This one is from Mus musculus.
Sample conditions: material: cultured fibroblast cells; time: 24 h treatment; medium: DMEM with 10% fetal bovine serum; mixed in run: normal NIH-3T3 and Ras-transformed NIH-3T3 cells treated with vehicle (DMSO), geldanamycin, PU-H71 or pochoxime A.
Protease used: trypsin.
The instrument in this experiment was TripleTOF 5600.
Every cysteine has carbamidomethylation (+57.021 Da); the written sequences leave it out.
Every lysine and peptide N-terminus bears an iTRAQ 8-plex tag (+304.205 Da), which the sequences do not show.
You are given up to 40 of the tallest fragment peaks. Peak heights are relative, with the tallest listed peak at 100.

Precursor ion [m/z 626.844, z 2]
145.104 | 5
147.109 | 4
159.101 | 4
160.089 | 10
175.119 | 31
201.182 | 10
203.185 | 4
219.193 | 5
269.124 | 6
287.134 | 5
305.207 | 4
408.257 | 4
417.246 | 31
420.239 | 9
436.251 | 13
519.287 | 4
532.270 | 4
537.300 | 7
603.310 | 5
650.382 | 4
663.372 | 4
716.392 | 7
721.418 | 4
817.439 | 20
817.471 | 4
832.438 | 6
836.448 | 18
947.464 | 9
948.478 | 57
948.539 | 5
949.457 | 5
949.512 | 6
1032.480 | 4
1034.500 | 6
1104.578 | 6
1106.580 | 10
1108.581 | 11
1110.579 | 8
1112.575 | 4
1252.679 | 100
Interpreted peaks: 175.12: y1+ +R | 417.25: y3+ +IE | 532.27: y4+ +D | 603.31: y5+ +A | 716.39: y6+ +L | 817.44: y7+ +T | 436.25: b1+ +M | 537.30: b2+ +T | 650.38: b3+ +L | 721.42: b4+ +A | 836.45: b5+ +D | 287.13: y2-NH3+ | 519.29: b2-H2O+ | 408.26: a1+ | 1252.68: prec+
Shortlist:
#1 MTLADIER [secure, 99%]
Molecular formula: C46[13C]7H93N14[15N]O17S | Bond coverage: 6 of 7 | From protein: Electrogenic aspartate/glutamate antiporter SLC25A13, mitochondrial (Slc25a13, Q9QXX4) | Species: Mus musculus | Order taken from the database: I6-E7